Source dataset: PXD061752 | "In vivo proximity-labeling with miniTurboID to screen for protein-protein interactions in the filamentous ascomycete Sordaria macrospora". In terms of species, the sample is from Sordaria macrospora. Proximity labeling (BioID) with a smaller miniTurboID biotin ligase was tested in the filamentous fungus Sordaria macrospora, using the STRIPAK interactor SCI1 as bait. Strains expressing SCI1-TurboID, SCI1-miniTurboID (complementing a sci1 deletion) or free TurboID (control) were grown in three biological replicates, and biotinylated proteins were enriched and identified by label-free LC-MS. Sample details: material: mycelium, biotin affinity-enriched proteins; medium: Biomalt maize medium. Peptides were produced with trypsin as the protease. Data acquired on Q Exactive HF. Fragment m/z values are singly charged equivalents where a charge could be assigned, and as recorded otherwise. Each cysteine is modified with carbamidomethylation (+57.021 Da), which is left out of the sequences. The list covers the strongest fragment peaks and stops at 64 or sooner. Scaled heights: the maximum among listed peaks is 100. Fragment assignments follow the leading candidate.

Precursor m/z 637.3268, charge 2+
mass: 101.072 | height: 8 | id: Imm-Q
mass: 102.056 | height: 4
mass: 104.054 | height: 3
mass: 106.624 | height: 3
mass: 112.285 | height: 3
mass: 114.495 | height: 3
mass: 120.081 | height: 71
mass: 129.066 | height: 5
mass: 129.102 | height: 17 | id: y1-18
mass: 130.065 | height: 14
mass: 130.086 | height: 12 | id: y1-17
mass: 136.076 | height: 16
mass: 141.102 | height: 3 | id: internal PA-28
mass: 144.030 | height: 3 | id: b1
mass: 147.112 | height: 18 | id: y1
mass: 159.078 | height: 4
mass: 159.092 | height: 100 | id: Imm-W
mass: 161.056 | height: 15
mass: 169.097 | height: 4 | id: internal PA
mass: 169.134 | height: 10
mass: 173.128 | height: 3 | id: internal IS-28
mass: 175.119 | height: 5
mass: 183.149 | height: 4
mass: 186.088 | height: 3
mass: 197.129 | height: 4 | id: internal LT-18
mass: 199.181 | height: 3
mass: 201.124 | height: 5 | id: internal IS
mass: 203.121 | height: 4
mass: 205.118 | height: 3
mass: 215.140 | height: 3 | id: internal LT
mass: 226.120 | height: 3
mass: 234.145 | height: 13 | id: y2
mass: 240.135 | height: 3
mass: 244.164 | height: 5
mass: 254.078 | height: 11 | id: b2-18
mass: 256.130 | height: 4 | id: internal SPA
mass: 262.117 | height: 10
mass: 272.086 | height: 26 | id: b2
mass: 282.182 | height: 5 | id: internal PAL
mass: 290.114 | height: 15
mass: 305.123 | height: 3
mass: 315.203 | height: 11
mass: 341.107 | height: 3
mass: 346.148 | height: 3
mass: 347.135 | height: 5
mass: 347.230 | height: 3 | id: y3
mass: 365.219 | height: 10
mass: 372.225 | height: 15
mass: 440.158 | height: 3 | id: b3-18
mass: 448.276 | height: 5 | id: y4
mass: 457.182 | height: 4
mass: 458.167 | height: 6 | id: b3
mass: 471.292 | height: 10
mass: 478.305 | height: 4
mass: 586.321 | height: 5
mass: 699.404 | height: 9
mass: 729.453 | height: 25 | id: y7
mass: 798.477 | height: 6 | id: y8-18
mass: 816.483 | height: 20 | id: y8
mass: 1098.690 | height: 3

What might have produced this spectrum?
(+27.99)-DQWSPALTISK
P(correct): 85%
Alternative assignments: anything else, 15%

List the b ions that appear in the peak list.
b1, b2 and b3.